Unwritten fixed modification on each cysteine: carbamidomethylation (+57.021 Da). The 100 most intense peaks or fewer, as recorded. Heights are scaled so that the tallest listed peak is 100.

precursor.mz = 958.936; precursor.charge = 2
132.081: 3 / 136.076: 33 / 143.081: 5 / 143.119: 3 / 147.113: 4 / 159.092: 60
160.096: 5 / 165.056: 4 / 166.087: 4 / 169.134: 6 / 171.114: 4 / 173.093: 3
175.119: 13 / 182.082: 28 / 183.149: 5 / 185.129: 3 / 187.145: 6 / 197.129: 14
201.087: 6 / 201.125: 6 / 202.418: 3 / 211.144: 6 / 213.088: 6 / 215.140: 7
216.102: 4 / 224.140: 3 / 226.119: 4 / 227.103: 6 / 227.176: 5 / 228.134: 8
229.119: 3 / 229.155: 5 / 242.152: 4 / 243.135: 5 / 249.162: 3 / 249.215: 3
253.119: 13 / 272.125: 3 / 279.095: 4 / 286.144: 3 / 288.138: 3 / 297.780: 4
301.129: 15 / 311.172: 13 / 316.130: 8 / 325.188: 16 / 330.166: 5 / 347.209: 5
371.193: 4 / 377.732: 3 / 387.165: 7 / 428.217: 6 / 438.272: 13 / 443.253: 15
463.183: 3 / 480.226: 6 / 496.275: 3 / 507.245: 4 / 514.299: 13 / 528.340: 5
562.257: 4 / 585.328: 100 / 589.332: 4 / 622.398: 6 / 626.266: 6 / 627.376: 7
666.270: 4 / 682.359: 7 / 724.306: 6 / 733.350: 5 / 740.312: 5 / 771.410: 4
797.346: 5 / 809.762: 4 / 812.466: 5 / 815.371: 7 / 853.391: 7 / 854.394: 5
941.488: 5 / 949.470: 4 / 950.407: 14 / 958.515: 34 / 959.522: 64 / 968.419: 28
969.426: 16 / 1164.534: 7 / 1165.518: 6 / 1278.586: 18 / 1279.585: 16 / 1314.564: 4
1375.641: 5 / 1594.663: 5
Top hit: EEMVHNIDPVNWEAAY (prob. 99%)
Modified residues: none
Chemical formula: C85H121N21O28S
Matched intensity: 33%
Bonds covered: 8 of 15
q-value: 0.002
Organism: Nematostella vectensis
Precursor neutral mass: 1915.857 Da
Fragment assignments: 182.08 (y1), 253.12 (y2), 626.27 (b5), 740.31 (b6), 853.39 (b7), 968.42 (b8), 1164.53 (b10), 1278.59 (b11), 950.41 (precursor-17(2+)), 272.13 (int. EAA), 311.17 (int. PVN), 387.17 (int. WEA), 480.23 (int. HNID), 136.08 (immonium Y), 159.09 (immonium W), 160.10 (immonium W+i), 854.39 (b7+i), 969.43 (b8+i), 1279.59 (b11+i)

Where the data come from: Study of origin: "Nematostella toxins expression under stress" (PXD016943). Sample organism: Nematostella vectensis. Conditions of this sample: material: whole polyps (3 females pooled); strain: North Carolina population; treatment: control (20 °C, normal conditions). Digestion protease: trypsin. Instrument used: Q Exactive. Fragmentation used: HCD.